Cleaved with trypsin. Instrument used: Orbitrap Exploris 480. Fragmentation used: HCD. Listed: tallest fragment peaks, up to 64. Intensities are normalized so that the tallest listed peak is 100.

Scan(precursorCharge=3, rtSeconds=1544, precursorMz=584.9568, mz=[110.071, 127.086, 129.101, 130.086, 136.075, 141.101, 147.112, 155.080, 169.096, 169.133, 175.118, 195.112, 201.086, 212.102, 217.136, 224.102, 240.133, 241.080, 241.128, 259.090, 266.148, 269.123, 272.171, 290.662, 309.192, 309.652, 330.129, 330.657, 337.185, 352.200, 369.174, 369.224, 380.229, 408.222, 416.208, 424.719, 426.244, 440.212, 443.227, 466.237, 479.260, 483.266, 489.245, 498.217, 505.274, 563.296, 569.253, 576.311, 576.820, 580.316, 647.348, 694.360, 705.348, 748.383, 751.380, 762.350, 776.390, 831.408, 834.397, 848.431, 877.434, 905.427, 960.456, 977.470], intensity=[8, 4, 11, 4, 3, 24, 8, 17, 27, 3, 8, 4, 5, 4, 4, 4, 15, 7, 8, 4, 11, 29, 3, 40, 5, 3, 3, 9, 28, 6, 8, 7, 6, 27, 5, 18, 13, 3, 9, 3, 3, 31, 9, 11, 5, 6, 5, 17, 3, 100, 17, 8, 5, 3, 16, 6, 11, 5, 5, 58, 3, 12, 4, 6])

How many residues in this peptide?
19 residues long.

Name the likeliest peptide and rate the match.
APPAAPAAEEPGNPGGPPR, probability 99%

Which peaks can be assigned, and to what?
127.086 = internal PG-28; 141.101 = a(2); 155.080 = internal PG; 169.096 = b(2); 175.118 = y(1); 195.112 = internal PP; 201.086 = internal AE; 212.102 = internal NP; 240.133 = internal PAA; 241.080 = internal EE-18; 259.090 = internal EE; 266.148 = b(3); 269.123 = internal PGN; 272.171 = y(2); 290.662 = y(6)^2+; 309.192 = a(4); 330.129 = internal AEE; 337.185 = b(4); 352.200 = y(3)-17; 369.174 = internal PAAE; 369.224 = y(3); 380.229 = a(5); 408.222 = b(5); 416.208 = y(9)-17^2+; 424.719 = y(9)^2+; 426.244 = y(4); 466.237 = y(5)-17; 479.260 = internal PAAPAA; 483.266 = y(5); 489.245 = y(10)^2+; 498.217 = internal PAAEE; 505.274 = b(6); 576.311 = b(7); 580.316 = y(6); 647.348 = b(8); 694.360 = y(7); 751.380 = y(8); 776.390 = b(9); 831.408 = y(9)-17; 848.431 = y(9); 877.434 = a(10); 905.427 = b(10); 960.456 = y(10)-17; 977.470 = y(10)